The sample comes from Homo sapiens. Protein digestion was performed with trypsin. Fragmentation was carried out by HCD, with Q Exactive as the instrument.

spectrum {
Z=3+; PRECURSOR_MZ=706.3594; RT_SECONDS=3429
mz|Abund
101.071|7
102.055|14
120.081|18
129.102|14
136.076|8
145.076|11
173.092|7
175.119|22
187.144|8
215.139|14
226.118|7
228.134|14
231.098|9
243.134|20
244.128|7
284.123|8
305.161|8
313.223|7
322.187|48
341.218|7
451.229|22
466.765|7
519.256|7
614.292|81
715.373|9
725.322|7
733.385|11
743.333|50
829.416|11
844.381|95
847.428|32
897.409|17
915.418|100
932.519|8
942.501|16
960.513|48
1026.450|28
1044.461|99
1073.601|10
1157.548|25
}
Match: DKQFTIGGLLEATEYEFR - 0.98
Formula: C96H145N23O31 | Monoisotopic mass: 2116.0477 Da | Precursor mass error: +4.1 ppm | Share of listed intensity explained: 95% | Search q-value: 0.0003 | Protein match: Titin (TTN, Q8WZ42) | Protein's organism: Homo sapiens | Neutral mass: 2116.056 Da
Peak annotations:
| m/z | ion |
|---|---|
| 101.071 | immonium Q |
| 102.055 | immonium E |
| 120.081 | immonium F |
| 136.076 | immonium Y |
| 173.092 | AT internal |
| 175.119 | y1 |
| 187.144 | TI-CO internal |
| 215.139 | TI internal |
| 226.118 | y3^2 |
| 228.134 | IGG internal |
| 231.098 | TE internal |
| 243.134 | LE internal |
| 244.128 | b2 |
| 305.161 | y2-NH3 |
| 322.187 | y2 |
| 341.218 | IGGL internal |
| 451.229 | y3 |
| 519.256 | b4 |
| 614.292 | y4 |
| 715.373 | b6-H2O |
| 725.322 | y5-H2O |
| 733.385 | b6 |
| 743.333 | y5 |
| 829.416 | b8-H2O |
| 844.381 | y6 |
| 847.428 | b8 |
| 897.409 | y7-H2O |
| 915.418 | y7 |
| 932.519 | a9 |
| 942.501 | b9-H2O |
| 960.513 | b9 |
| 1026.450 | y8-H2O |
| 1044.461 | y8 |
| 1073.601 | b10 |
| 1157.548 | y9 |